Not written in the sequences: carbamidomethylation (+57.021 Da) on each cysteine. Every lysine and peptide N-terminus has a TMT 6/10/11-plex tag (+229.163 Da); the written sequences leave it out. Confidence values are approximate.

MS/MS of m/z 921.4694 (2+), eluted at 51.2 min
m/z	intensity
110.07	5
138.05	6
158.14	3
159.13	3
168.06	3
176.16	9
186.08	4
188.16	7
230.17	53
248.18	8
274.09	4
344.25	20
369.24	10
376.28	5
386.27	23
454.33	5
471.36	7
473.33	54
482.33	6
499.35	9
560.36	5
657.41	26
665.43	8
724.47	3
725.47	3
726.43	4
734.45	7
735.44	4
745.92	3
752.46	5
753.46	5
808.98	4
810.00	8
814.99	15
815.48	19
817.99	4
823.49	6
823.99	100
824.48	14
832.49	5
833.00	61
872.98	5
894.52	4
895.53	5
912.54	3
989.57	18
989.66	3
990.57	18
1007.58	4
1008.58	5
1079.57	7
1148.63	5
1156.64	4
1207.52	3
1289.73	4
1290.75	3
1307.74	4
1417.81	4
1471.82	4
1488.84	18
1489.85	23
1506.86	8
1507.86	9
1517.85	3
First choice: RLPSS[Phospho]PAS[Phospho]PSPK
ID confidence: 0.55
Not ruled out: RLPS[Phospho]SPAS[Phospho]PSPK - 0.35; RLPS[Phospho]S[Phospho]PASPSPK - 0.05
Organism: Homo sapiens
Annotated peaks for the first candidate: 376.28 [y1] | 473.33 [y2] | 560.36 [y3] | 657.41 [y4] | 386.27 [b1] | 499.35 [b2] | 726.43 [y5-H3PO4] | 894.52 [y7-H3PO4] | 482.33 [b2-NH3] | 665.43 [b4-H2O] | 752.46 [b5-H3PO4] | 471.36 [a2] | 230.17 [cleaved tag] | 895.53 [y7-H3PO4 M+1]

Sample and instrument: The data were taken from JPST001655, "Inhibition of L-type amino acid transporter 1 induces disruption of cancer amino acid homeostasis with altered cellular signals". The biological source of the sample is Homo sapiens. Conditions of this sample: material: biliary tract cancer cells; strain: KKU-100; time: 30 min; extract: Fe(III)-IMAC phosphopeptide enrichment. enzyme=trypsin. The instrument used was Q Exactive.